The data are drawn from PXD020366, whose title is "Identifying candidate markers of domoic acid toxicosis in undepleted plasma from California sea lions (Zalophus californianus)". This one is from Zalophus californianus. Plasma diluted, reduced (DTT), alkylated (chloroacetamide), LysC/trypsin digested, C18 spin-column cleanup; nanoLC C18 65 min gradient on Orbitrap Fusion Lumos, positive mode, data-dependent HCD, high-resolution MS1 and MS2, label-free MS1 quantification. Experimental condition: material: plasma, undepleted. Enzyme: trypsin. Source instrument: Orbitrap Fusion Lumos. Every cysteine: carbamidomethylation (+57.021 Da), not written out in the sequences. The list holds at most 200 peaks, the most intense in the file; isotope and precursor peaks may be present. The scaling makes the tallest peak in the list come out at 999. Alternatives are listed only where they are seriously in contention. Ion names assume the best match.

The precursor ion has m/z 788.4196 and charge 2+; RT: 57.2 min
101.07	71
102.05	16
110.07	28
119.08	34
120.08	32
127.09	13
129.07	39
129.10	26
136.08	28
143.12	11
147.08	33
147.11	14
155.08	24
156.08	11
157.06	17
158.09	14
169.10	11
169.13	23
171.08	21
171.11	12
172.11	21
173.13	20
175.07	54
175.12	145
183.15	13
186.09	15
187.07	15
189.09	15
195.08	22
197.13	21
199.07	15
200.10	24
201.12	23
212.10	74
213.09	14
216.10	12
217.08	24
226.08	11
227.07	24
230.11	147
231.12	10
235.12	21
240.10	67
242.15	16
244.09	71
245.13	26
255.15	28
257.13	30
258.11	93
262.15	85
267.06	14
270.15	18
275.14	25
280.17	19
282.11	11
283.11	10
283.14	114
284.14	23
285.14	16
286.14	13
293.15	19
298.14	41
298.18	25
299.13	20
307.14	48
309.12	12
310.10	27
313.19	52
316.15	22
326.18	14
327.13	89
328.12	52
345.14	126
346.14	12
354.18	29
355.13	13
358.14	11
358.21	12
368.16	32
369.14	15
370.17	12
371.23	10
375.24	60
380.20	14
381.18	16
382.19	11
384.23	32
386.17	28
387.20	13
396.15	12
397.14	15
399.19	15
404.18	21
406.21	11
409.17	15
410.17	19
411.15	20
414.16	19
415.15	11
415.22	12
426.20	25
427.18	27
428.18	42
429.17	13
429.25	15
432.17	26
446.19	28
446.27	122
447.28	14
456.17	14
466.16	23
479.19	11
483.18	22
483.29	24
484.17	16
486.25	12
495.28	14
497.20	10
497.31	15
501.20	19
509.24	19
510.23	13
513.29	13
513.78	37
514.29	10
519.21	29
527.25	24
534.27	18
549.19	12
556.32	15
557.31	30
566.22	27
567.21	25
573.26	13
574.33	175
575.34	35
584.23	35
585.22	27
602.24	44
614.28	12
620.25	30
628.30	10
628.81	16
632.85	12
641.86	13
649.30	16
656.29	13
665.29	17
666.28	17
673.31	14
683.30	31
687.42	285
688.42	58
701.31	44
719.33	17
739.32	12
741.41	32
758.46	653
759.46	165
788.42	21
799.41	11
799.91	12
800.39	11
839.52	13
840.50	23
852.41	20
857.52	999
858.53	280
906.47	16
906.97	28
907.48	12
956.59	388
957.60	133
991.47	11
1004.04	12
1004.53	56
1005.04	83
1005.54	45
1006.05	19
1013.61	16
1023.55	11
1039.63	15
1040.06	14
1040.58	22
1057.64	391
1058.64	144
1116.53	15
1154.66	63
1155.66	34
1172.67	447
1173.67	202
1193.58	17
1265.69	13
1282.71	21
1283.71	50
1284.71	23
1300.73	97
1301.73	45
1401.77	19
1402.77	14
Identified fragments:
  175.12 y1
  262.15 y2
  375.24 y3
  446.27 y4
  574.33 y5
  687.42 y6
  758.46 y7
  857.52 y8
  956.59 y9
  1057.64 y10
  1172.67 y11
  1300.73 y12
  1401.77 y13
  175.07 b2
  404.18 b4
  519.21 b5
  620.25 b6
  719.33 b7
  158.09 y1-17
  245.13 y2-17
  358.21 y3-17
  429.25 y4-17
  556.32 y5-18
  557.31 y5-17
  839.52 y8-18
  840.50 y8-17
  1039.63 y10-18
  1154.66 y11-18
  1282.71 y12-18
  1283.71 y12-17
  641.86 y12-18^2+
  157.06 b2-18
  258.11 b3-18
  386.17 b4-18
  501.20 b5-18
  602.24 b6-18
  701.31 b7-18
  147.08 a2
  788.42 precursor^2+
  143.12 internal VA-28
  171.08 internal ST-18
  171.11 internal VA
  172.11 internal QA-28
  173.13 internal TV-28
  189.09 internal ST
  199.07 internal DT-18
  200.10 internal QA
  201.12 internal TV
  212.10 internal TQ-18
  216.10 internal QD-28
  217.08 internal DT
  230.11 internal TQ
  242.15 internal LQ
  244.09 internal QD
  298.14 internal DTV-18
  313.19 internal ALQ
  316.15 internal DTV
  327.13 internal TQD-18
  345.14 internal TQD
  371.23 internal TVVA
  384.23 internal ALQA
  415.22 internal DTVV
  432.17 internal STQD
  446.19 internal TQDT
  101.07 immonium Q
  231.12 internal TQ 13C
  346.14 internal TQD 13C
  447.28 y4 13C
  575.34 y5 13C
  688.42 y6 13C
  759.46 y7 13C
  858.53 y8 13C
  957.60 y9 13C
  1058.64 y10 13C
  1155.66 y11-18 13C
  1173.67 y11 13C
  1284.71 y12-17 13C
  1301.73 y12 13C
  1402.77 y13 13C
Putative IDs:
* SSTQDTVVALQALSR (confidence 99%)
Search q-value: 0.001; Taxon: Zalophus californianus; Order taken from the database: none